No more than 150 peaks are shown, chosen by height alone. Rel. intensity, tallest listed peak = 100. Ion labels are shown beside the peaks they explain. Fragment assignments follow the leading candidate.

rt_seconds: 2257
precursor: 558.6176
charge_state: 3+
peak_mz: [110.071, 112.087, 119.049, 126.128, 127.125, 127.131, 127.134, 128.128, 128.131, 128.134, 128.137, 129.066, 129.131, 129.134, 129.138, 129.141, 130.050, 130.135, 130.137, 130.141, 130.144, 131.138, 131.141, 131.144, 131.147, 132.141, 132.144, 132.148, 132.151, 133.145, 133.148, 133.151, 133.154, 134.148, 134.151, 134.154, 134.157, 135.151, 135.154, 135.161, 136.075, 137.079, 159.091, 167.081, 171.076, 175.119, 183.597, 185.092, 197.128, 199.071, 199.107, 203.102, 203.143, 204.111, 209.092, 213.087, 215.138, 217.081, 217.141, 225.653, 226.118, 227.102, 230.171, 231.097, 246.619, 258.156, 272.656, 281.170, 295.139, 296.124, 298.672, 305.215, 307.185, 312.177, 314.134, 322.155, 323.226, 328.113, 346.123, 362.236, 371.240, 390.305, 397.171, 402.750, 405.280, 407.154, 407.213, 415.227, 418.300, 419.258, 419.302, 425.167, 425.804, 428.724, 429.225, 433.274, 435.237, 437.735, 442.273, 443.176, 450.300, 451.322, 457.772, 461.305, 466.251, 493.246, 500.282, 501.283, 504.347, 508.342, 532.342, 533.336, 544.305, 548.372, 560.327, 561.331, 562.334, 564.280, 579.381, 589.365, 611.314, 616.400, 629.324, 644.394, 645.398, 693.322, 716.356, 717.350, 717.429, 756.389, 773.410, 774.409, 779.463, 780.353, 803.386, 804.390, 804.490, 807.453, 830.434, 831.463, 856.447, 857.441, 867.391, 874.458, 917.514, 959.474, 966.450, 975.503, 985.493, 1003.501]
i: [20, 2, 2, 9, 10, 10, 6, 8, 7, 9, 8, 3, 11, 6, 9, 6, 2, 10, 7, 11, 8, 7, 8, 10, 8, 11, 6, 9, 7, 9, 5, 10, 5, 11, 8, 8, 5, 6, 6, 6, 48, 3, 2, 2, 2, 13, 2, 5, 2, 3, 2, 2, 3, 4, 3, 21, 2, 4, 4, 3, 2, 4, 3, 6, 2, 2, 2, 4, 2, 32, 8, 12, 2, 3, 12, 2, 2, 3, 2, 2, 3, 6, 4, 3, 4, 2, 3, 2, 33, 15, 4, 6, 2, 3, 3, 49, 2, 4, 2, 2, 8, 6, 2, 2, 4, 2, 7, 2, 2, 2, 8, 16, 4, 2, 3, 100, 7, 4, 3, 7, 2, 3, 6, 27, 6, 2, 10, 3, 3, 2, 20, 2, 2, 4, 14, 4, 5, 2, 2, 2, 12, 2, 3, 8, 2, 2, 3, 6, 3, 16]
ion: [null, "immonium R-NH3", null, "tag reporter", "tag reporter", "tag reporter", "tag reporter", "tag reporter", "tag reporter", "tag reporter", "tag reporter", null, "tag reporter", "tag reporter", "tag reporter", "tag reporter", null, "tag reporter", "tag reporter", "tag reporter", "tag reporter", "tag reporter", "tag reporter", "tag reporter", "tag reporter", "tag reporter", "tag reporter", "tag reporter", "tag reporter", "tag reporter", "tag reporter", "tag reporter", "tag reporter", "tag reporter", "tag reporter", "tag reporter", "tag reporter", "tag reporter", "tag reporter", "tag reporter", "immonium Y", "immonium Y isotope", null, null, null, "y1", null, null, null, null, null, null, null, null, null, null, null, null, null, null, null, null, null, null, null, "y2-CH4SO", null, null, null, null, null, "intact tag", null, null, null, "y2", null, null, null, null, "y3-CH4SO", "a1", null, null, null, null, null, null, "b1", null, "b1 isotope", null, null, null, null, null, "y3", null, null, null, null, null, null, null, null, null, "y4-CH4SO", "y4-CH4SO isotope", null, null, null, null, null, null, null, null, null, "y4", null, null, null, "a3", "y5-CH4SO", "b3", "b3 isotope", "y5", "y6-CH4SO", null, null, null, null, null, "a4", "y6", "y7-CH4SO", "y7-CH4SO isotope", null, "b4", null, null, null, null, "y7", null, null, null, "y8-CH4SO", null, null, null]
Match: (+304.21)-LPEYSSEEIM(+15.99)R
Estimated confidence: high, 99%
Modifications: a TMTpro tag on the N-terminus and oxidation on M10; Calculated monoisotopic mass: 1672.8303 Da; Precursor error: +0.4 ppm; Intensity explained: 48%; Taxon: Homo sapiens; Measured neutral mass: 1672.831 Da

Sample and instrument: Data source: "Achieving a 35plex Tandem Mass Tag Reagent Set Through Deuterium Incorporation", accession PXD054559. Sample species: Homo sapiens. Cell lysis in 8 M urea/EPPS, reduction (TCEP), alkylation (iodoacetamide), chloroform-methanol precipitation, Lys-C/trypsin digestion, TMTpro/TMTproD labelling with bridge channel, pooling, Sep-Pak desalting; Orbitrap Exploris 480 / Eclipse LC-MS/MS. Sample details: material: cells. The proteins were cleaved with trypsin. Method used for fragmentation: HCD.